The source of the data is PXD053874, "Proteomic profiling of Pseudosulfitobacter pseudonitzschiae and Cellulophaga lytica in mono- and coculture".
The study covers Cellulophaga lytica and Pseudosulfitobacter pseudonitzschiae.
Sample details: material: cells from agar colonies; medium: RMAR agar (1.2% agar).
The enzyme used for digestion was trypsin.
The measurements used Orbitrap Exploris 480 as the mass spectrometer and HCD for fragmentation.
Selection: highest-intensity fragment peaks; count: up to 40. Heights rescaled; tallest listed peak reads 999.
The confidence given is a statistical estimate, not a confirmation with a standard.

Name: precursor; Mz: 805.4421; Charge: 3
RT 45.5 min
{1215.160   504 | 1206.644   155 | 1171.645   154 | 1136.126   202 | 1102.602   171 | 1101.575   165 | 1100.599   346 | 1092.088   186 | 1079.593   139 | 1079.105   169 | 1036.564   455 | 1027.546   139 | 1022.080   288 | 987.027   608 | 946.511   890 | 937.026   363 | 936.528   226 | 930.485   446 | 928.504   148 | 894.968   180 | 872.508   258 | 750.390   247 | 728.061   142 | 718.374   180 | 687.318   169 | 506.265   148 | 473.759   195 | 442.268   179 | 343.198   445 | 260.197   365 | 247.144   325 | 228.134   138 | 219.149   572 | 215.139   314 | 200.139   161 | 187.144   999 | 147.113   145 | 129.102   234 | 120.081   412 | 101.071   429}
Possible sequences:
* TLQVLAENLSDKGVPVMLMDLK: firm, 99%
Modified residues: none; Chemical formula: C106H184N26O33S2; Monoisotopic mass: 2413.2961 Da; Precursor mass error: +3.5 ppm
Fragment annotation: y1 at 147.113, y2 at 260.197, y4 at 506.265, y6 at 750.390, y8 at 946.511, y8(2+) at 473.759, y10 at 1102.602, y16(2+) at 894.968, y17(2+) at 930.485, y18(2+) at 987.027, y19(2+) at 1036.564, y20(2+) at 1100.599, b2 at 215.139, b3 at 343.198, b4 at 442.268, y1-18 at 129.102, y8-18 at 928.504, y20-17(2+) at 1092.088, a2 at 187.144, int QV-28 at 200.139, int QV at 228.134, int PVMLMD at 687.318, immonium Q at 101.071